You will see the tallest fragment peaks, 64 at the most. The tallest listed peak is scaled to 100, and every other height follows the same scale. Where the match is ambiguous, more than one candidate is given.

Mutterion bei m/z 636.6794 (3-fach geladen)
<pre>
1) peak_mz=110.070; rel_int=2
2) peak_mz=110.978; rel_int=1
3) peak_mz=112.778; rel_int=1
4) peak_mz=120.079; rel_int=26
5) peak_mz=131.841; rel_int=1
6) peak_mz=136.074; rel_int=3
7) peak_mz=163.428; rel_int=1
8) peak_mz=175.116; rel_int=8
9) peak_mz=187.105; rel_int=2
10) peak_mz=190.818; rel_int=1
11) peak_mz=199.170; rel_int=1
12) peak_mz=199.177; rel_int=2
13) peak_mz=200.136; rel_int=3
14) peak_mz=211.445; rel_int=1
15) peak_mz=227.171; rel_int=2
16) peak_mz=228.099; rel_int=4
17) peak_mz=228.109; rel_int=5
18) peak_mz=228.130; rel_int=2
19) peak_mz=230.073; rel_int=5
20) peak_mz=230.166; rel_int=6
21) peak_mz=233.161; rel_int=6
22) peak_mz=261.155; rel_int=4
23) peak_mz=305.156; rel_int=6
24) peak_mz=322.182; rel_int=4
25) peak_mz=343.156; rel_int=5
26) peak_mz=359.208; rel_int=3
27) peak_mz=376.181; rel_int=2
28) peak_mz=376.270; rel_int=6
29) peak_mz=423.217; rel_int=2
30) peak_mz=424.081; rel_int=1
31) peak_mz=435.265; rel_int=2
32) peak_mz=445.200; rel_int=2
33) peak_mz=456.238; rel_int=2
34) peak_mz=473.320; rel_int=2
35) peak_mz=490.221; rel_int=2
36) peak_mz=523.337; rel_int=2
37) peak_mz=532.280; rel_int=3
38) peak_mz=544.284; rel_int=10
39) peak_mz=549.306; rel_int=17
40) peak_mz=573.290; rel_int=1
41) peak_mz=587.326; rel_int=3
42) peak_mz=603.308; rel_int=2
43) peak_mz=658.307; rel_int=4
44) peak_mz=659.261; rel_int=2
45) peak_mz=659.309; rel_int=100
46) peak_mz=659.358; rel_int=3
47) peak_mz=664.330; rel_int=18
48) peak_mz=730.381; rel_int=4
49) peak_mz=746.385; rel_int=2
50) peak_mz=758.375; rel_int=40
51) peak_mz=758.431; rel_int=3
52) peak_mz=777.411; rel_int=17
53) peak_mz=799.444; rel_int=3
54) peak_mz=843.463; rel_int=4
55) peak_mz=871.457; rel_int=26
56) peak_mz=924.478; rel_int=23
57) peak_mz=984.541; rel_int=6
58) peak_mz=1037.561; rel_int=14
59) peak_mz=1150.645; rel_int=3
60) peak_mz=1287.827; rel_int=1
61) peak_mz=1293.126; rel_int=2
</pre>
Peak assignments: b4 659.309, b5 758.375, imm. F 120.079, b6 871.457, y7 924.478, y5 664.330, y6 777.411, y4 549.306, y8 1037.561, b3 544.284, y1 175.116, internal-LF-CO 233.161, b7 984.541, tag ion 230.166, y2-NH3 305.156, internal-DN 230.073, internal-QDV 343.156, y2 322.182, a5 730.381, a6 843.463, internal-LF 261.155, b1 359.208, y9 1150.645, y4-NH3 532.280, internal-NI-CO 200.136, internal-FIDN 490.221, y3 435.265, internal-LL 227.171, internal-NI 228.130, internal-FID 376.181, internal-LL-CO 199.177, internal-QDVL 456.238
Sequences that fit: {"[TMT6plex]-EGQDVLLFIDNIFR": "99%"}
Modifications: a TMT 6/10/11-plex tag on the N-terminus | Formula: C85[13C]4H139N20[15N]O25 | Share of listed intensity explained: 85% | Bond coverage: 12 of 13 | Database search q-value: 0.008 | Protein's organism: Mus musculus

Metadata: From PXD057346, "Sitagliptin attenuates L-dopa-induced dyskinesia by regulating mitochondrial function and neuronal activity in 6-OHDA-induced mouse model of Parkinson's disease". The sample was prepared from Mus musculus. Digested with trypsin. Instrument: Orbitrap Exploris 240, HCD.